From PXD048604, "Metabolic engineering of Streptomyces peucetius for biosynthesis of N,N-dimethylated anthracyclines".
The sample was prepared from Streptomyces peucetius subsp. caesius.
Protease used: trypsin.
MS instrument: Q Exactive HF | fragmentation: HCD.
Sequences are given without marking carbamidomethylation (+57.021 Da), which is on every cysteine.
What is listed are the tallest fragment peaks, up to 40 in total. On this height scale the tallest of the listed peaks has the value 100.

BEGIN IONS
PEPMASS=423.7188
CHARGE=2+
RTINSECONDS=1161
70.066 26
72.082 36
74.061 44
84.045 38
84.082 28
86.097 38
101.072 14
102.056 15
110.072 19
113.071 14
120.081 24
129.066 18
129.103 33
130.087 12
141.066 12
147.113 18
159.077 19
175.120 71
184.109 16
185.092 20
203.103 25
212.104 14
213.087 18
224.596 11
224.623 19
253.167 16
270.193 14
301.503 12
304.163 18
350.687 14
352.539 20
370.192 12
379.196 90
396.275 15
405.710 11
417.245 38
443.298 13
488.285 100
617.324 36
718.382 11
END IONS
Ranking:
#1 AGTEALER - 0.99
Monoisotopic mass: 845.4243 Da | Explained intensity: 58% | Bond coverage: 6 of 7 | Organism: Streptomyces peucetius | Precursor neutral mass: 845.423 Da
Ions assigned:
74.061 → imm(T)
84.045 → imm(E-18)
86.097 → imm(L/I)
101.072 → a2
102.056 → imm(E)
129.066 → b2
141.066 → internal-GT-18
159.077 → internal-GT
175.120 → y1
212.104 → b3-18
304.163 → y2
350.687 → y6-18(2+)
379.196 → y7-18(2+)
417.245 → y3
488.285 → y4
617.324 → y5
718.382 → y6